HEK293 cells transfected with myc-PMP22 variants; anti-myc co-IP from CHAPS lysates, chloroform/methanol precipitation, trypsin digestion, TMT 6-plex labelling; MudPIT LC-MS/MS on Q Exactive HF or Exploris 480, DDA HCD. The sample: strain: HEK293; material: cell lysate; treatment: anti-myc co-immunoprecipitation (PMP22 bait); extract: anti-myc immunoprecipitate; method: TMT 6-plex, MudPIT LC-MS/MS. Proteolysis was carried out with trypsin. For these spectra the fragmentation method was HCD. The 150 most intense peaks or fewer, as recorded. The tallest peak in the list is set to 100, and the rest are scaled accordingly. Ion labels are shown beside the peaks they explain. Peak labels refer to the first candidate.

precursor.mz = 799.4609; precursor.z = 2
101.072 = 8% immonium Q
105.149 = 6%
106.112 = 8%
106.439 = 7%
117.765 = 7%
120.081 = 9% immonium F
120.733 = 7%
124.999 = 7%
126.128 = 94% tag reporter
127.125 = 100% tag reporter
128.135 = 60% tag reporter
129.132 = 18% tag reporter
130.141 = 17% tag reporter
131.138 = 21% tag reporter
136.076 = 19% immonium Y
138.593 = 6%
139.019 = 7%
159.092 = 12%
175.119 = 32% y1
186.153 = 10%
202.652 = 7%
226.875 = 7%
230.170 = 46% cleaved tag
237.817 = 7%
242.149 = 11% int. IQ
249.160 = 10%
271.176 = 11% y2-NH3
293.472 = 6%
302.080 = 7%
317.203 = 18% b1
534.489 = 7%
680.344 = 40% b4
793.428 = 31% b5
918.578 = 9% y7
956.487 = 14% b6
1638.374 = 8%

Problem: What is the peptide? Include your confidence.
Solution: {"[TMT6plex]-SFTDLYIQIIR": "near certain"}

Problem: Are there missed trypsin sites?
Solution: No.

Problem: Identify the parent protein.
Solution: Atypical kinase COQ8A, mitochondrial (COQ8A, Q8NI60), residues 517 to 527.